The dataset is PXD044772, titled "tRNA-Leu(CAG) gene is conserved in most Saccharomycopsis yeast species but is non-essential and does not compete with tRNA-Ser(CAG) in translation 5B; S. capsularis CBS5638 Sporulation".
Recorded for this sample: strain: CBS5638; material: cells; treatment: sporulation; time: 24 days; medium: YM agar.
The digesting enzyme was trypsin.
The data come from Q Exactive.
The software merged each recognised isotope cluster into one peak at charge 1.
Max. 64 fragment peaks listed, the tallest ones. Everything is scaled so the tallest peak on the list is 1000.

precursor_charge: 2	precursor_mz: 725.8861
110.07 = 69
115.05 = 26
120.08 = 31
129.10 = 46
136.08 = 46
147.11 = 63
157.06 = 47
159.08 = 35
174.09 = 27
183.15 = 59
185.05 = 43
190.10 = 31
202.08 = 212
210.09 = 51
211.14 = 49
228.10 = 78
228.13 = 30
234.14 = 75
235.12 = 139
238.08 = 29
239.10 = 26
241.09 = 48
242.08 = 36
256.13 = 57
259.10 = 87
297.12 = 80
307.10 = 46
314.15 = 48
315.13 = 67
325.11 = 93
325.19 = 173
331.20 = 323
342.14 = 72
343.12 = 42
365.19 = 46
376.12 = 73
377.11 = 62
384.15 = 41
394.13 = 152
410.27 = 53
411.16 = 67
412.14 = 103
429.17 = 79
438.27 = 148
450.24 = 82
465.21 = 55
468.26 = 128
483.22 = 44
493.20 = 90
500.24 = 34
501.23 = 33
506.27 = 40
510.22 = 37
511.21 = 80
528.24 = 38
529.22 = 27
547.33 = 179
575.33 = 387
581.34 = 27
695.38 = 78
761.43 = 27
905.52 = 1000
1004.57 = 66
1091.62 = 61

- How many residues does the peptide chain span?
  Residues: 14.

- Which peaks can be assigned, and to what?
  y1 = 147.11, y2 = 234.14, y3 = 331.20, y4 = 468.26, y5 = 581.34, y6 = 695.38, y8 = 905.52, y10 = 1091.62, b2 = 202.08, b3 = 259.10, y1-18 = 129.10, y4-18 = 450.24, b2-17 = 185.05, b3-18 = 241.09, b3-17 = 242.08, b4-18 = 342.14, b4-17 = 343.12, b6-18 = 528.24, b6-17 = 529.22, a2 = 174.09, int(GT) = 159.08, int(PI-28) = 183.15, int(PI) = 211.14, int(IN) = 228.13, int(HP) = 235.12, int(PIN) = 325.19, int(NIH) = 365.19, int(PINI) = 438.27, int(PINIH) = 575.33, Imm-H = 110.07

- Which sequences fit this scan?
  SNGTSVPINIHPSK
Confidence: 0.99
Other candidates: none